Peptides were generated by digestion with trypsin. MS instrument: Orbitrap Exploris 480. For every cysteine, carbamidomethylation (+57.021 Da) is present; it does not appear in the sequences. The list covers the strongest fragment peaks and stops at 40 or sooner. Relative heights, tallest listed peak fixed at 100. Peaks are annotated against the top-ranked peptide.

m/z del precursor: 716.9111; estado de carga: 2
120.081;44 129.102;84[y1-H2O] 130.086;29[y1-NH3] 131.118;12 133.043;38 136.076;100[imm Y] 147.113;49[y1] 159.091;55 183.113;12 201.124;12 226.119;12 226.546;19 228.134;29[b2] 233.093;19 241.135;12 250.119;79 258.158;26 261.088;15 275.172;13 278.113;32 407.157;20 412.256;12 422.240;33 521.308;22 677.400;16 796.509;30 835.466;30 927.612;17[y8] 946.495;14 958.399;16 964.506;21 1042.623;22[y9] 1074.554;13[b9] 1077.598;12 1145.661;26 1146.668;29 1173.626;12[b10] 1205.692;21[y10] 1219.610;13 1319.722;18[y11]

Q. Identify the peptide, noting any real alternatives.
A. INYDALIRDVLK
Chance of being right: 0.99

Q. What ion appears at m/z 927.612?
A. m/z 927.612 is y8: the last 8 residues (ALIRDVLK), charge 1+.

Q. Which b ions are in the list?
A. b2, b9 and b10.

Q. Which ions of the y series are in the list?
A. y1, y8, y9, y10 and y11.

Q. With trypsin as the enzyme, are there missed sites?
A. Cleavage was missed after R8, for a total of 1.